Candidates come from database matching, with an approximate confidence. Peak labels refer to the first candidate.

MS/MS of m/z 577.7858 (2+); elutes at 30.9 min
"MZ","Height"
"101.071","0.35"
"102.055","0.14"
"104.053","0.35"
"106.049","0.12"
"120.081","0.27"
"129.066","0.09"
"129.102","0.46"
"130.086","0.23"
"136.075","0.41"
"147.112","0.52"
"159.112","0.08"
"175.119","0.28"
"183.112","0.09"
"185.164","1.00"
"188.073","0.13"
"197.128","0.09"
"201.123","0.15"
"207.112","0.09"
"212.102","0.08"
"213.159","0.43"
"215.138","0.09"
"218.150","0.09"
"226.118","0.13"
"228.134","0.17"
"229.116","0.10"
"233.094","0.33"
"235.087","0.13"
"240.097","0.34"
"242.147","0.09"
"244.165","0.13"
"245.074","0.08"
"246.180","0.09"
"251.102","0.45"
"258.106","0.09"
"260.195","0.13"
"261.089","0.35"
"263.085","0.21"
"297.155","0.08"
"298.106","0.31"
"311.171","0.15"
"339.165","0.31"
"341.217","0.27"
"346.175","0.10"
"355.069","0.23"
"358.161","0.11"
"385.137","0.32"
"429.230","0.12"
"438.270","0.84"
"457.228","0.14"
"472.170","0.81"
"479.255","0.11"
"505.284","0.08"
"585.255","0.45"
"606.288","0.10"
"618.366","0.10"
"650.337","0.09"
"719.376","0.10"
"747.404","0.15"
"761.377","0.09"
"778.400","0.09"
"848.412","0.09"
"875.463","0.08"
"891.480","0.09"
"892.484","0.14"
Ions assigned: imm(E) = 102.055; y1-H2O = 129.102; y1-NH3 = 130.086; y1 = 147.112; a2 = 185.164; b2 = 213.159; y2 = 298.106; internal EDI = 358.161; y3 = 385.137; a4 = 429.230; b4 = 457.228; y4 = 472.170; y5 = 585.255
Proposed peptide: LVEDILSSC[+47.9847]K [very likely, 90%]
PTMs: trioxidation on C9; Molecular formula: C47H83N11O20S; Precursor error: +2.9 ppm; Bond coverage: 7 of 9; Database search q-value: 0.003; Neutral mass: 1153.557 Da; Residues the ladder does not order: L1-V2, E3-D4

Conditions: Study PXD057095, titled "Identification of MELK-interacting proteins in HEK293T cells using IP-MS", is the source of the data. Sample organism: Homo sapiens. Peptides were generated by digestion with trypsin. Peptides were fragmented with HCD and the spectra were recorded on Q Exactive HF.